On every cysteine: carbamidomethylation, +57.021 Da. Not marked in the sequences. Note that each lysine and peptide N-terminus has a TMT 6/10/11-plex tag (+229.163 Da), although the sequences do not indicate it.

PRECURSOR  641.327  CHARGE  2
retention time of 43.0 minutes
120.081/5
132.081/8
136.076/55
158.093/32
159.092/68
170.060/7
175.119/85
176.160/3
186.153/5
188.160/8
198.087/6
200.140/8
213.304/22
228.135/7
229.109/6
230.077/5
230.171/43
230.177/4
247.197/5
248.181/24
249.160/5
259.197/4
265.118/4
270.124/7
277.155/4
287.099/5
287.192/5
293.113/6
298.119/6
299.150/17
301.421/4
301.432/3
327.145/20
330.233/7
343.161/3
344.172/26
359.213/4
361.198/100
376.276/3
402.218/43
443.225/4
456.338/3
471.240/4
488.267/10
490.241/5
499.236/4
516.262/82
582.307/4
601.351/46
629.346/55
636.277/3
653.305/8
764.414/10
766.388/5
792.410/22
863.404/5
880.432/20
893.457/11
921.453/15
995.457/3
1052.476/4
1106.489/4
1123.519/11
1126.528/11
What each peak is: [(175.119, "y1 +R"), (361.198, "y2 +W"), (490.241, "y3 +E"), (653.305, "y4 +Y"), (766.388, "y5 +I"), (880.432, "y6 +N"), (995.457, "y7 +D"), (287.192, "b1 +G"), (402.218, "b2 +D"), (516.262, "b3 +N"), (629.346, "b4 +I"), (792.410, "b5 +Y"), (921.453, "b6 +E"), (158.093, "y1-NH3"), (344.172, "y2-NH3"), (636.277, "y4-NH3"), (863.404, "y6-NH3"), (499.236, "b3-NH3"), (259.197, "a1"), (488.267, "a3"), (601.351, "a4"), (764.414, "a5"), (893.457, "a6"), (200.140, "internal NI-CO"), (228.135, "internal NI"), (230.077, "internal DN"), (249.160, "internal IY-CO"), (265.118, "internal YE-CO"), (277.155, "internal IY"), (293.113, "internal YE"), (343.161, "internal DNI"), (136.076, "Imm-Y"), (159.092, "Imm-W"), (230.171, "intact tag")]
Suggested sequence: GDNIYEWR
Assignment confidence: 99%
Calculated mass: 1280.6352 Da | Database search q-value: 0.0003 | Order not shown by the fragments: none

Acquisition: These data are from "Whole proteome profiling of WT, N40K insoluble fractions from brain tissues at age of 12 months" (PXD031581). Origin (species): Mus musculus. Sample details: run type: fraction series; material: hippocampus; time: 12 months of age; extract: RIPA-insoluble fraction (8 M urea, 2% SDS); tmt mix: wild type and N40K transgenic; fraction: 34. Cleavage enzyme: trypsin. The measurements used Q Exactive HF as the mass spectrometer and HCD for fragmentation.